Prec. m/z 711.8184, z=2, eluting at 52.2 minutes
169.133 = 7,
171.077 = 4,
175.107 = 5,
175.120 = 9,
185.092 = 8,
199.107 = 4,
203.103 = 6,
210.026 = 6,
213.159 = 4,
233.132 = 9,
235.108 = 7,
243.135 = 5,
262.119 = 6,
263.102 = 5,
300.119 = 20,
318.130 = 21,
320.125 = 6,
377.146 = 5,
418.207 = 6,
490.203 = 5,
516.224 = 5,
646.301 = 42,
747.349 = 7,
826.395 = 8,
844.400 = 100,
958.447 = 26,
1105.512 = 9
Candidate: TTDFNPTPMNER
Estimated probability: 99%
Mods: none | Precursor error: -1.6 ppm | Bonds covered: 8 of 11 | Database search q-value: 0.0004 | Neutral mass: 1421.622 Da
Peak assignments: 175.12: y1, 418.21: y3, 646.30: y5, 747.35: y6, 844.40: y7, 958.45: y8, 1105.51: y9, 203.10: b2, 318.13: b3, 826.40: y7-18, 185.09: b2-18, 300.12: b3-18, 175.11: a2, 199.11: int(PT), 235.11: int(DF-28), 262.12: int(FN), 263.10: int(DF), 377.15: int(DFN)

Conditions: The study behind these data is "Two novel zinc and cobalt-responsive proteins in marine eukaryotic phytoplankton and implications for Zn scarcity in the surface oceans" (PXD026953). The sample: organism: Thalassiosira pseudonana; strain: CCMP1335; material: whole cells; treatment: cobalt added (no zinc); time: log phase; medium: EDTA-buffered trace metal seawater medium. The enzyme used for digestion was trypsin. Tandem mass spectra were obtained on Q Exactive.